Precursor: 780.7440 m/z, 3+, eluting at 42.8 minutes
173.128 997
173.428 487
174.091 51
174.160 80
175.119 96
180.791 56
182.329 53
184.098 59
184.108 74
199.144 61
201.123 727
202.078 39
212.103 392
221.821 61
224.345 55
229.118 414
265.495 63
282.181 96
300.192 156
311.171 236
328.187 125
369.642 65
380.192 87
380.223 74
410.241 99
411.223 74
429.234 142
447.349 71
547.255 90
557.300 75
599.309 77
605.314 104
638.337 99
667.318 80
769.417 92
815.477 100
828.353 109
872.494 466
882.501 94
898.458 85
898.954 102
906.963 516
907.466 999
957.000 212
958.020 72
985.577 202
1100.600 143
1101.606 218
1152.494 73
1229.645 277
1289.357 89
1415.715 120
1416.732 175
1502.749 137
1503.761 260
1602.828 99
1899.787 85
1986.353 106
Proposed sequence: TVVEVPNVSWEDIGGLENVKR, very strong
Elemental formula: C103H166N28O34 | Mass error: -0.8 ppm | Explained intensity: 66% | Backbone bonds with an ion: 12 of 20 | Termini: one end was not made by the enzyme
Matched peaks: 907.466 (y16^2 iso1), 173.128 (a2), 201.123 (b2), 906.963 (y16^2), 872.494 (y8), 229.118 (int. VE), 212.103 (int. PN), 1229.645 (y11), 311.171 (int. VPN), 985.577 (y9), 300.192 (b3), 1100.600 (y10), 429.234 (b4), 1502.749 (y13), 328.187 (int. VVE), 1415.715 (y12), 898.954 (y16-17^2 iso1), 815.477 (y7), 410.241 (int. VPNV), 175.119 (y1), 282.181 (b3-18), 898.458 (y16-17^2), 411.223 (b4-18), 184.108 (int. PN-28), 199.144 (int. VV)

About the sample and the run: Protease used: trypsin. Spectra from Orbitrap Fusion, fragmentation method HCD.